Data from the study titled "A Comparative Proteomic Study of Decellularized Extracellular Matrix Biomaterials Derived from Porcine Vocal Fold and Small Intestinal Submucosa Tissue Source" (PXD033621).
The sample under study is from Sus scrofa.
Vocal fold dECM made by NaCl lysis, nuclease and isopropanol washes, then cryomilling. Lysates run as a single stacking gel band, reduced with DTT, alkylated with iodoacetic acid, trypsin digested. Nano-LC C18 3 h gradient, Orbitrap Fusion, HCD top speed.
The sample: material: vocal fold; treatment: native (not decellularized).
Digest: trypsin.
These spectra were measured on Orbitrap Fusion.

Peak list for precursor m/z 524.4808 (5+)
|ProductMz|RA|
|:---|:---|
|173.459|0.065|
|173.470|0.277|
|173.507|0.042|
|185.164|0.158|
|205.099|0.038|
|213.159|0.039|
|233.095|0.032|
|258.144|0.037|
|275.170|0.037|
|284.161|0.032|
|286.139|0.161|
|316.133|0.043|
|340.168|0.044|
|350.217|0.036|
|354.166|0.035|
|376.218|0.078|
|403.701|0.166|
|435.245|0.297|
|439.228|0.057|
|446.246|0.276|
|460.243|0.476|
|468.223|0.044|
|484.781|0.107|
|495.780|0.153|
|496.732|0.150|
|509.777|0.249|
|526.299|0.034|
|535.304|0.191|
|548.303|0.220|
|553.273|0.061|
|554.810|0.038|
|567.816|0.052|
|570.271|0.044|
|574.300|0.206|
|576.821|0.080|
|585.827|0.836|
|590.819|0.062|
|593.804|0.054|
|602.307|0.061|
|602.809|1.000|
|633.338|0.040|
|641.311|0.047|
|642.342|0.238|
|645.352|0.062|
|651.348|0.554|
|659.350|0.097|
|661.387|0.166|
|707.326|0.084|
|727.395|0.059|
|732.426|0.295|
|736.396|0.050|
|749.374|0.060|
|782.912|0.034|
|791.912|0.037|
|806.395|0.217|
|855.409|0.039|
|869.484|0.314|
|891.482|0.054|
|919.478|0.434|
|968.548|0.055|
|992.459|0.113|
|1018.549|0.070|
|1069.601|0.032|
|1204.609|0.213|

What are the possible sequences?
  VIHDHFGIVEGLMTTVHAITATQK, very high, 99%

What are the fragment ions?
185.164 → a2
205.099 → internal MT-CO
213.159 → b2
233.095 → internal MT
258.144 → y2-NH3
275.170 → y2
286.139 → internal VEG
350.217 → b3
376.218 → y3
403.701 → b7++
435.245 → y8++
439.228 → internal TTVH
460.243 → b8++
484.781 → y9++
509.777 → b9++
526.299 → y10-H2O++
535.304 → y10++
548.303 → y5
574.300 → b10++
576.821 → y11-H2O++
585.827 → y11++
593.804 → b11-H2O++
602.307 → b5
602.809 → b11++
642.342 → y12-H2O++
651.348 → y12++
659.350 → b12++
661.387 → y6
727.395 → y14-H2O++
732.426 → y7
736.396 → y14++
749.374 → b6
791.912 → y15-H2O++
806.395 → b7
869.484 → y8
891.482 → a8
919.478 → b8
968.548 → y9
1018.549 → b9
1069.601 → y10
1204.609 → b11

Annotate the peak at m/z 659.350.
You are looking at b12++ at m/z 659.350, which corresponds to the first 12 residues (VIHDHFGIVEGL), charge 2+.

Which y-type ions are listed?
y2, y3, y5, y6, y7, y8, y9, y10, y11, y12 and y14.

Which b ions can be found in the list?
b2, b3, b5, b6, b7, b8, b9, b10, b11 and b12.